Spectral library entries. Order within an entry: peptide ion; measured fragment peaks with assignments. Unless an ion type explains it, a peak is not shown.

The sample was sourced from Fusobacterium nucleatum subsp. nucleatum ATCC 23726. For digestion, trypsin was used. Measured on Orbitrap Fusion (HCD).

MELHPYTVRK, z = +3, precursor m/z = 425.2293
129.102: 18 <y1-18>
130.086: 7 <y1-17>
136.076: 8 <imm. Y>
147.113: 14 <y1>
193.134: 4 <y3-17^2+>
233.096: 12 <a2>
261.091: 6 <b2>
286.188: 7 <y2-17>
303.214: 3 <y2>
362.182: 18 <int. ELH-18>
380.194: 18 <int. ELH>
382.227: 8 <y6^2+>
402.283: 4 <y3>
441.752: 8 <y7-18^2+>
486.305: 5 <y4-17>
503.331: 22 <y4>
563.305: 3 <y9-17^2+>
617.341: 10 <int. PYTVR>
649.370: 5 <y5-17>
666.395: 25 <y5>
745.436: 4 <y6-18>
746.422: 12 <y6-17>
763.447: 100 <y6>
Probability: 99%

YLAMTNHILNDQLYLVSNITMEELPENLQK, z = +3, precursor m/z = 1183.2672
187.144: 6 <int. IT-28>
200.139: 5 <int. LN-28>
202.082: 5 <int. SN>
215.139: 8 <int. IT>
227.103: 10 <int. PE>
228.134: 7 <int. LN>
242.150: 5 <int. QL>
244.093: 7 <int. DQ>
249.160: 25 <a2>
258.145: 9 <y2-17>
275.172: 6 <y2>
277.155: 22 <b2>
315.168: 5 <int. SNI>
341.146: 18 <int. PEN>
348.193: 7 <b3>
357.178: 5 <int. DQL>
358.137: 5 <int. NDQ>
388.256: 7 <y3>
454.231: 16 <int. LPEN>
485.273: 5 <y4-17>
491.182: 5 <int. TMEE>
502.300: 13 <y4>
582.290: 12 <int. PENLQ>
643.814: 5 <b11^2+>
699.333: 7 <b12-17^2+>
707.845: 24 <b12^2+>
711.369: 15 <y6-17>
728.396: 100 <y6>
755.878: 7 <b13-17^2+>
764.387: 21 <b13^2+>
803.388: 5 <a7>
831.385: 11 <b7>
841.480: 21 <y7>
845.920: 5 <b14^2+>
944.468: 12 <b8>
970.522: 9 <y8>
1057.550: 12 <b9>
1099.565: 11 <y9>
1171.592: 6 <b10>
1230.606: 12 <y10>
1286.624: 12 <b11>
1331.656: 21 <y11>
1414.681: 16 <b12>
1527.763: 15 <b13>
1645.816: 5 <y14>
1646.820: 6 <y14 isotope>
1690.834: 8 <b14>
Probability: 99%